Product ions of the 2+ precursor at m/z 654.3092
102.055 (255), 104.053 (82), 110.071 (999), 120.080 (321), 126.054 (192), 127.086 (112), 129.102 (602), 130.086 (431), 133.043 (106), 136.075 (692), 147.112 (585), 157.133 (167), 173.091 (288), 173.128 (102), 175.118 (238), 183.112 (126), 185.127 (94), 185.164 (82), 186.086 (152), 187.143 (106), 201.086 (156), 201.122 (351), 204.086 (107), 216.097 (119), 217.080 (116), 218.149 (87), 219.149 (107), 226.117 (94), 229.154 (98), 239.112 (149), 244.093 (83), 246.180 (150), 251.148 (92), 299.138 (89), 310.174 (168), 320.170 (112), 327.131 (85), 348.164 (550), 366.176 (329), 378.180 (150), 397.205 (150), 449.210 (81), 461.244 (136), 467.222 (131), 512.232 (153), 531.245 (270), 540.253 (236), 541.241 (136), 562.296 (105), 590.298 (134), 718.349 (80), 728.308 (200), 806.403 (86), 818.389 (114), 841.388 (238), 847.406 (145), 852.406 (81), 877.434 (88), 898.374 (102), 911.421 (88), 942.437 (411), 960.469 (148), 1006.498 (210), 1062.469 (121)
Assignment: DLHTLSEDSYK
Reliability: confident, 99%
Modified residues: none; Chemical formula: C56H86N14O22; Theoretical neutral mass: 1306.6041 Da; Precursor error: -0.2 ppm; Explained intensity: 59%; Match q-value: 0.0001; Protein's organism: Homo sapiens; Specificity: one end was not made by the enzyme; Residues whose order the peaks leave open: D1-L2, S6-E7
Ion assignments:
102.055 255 immonium E
104.053 82 unknown
110.071 999 immonium H
120.080 321 unknown
126.054 192 unknown
127.086 112 unknown
129.102 602 y1-H2O
130.086 431 y1-NH3
133.043 106 unknown
136.075 692 immonium Y
147.112 585 y1
157.133 167 unknown
173.091 288 unknown
173.128 102 unknown
175.118 238 unknown
183.112 126 unknown
185.127 94 unknown
185.164 82 unknown
186.086 152 unknown
187.143 106 unknown
201.086 156 unknown
201.122 351 a2
204.086 107 unknown
216.097 119 unknown
217.080 116 internal SE
218.149 87 unknown
219.149 107 unknown
226.117 94 unknown
229.154 98 unknown
239.112 149 internal HT
244.093 83 unknown
246.180 150 unknown
251.148 92 internal LH
299.138 89 unknown
310.174 168 y2
320.170 112 unknown
327.131 85 unknown
348.164 550 b3-H2O
366.176 329 b3
378.180 150 unknown
397.205 150 y3
449.210 81 b4-H2O
461.244 136 unknown
467.222 131 b4
512.232 153 y4
531.245 270 y9-H2O(2+)
540.253 236 y9(2+)
541.241 136 unknown
562.296 105 b5-H2O
590.298 134 unknown
718.349 80 unknown
728.308 200 y6
806.403 86 unknown
818.389 114 unknown
841.388 238 y7
847.406 145 unknown
852.406 81 unknown
877.434 88 unknown
898.374 102 unknown
911.421 88 unknown
942.437 411 y8
960.469 148 unknown
1006.498 210 unknown
1062.469 121 y9-NH3

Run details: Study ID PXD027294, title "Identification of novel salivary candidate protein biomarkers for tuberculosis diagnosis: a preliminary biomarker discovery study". The sample material stems from Homo sapiens. The sample: material: saliva. Protease: trypsin. The measurements used Q Exactive as the mass spectrometer and HCD for fragmentation.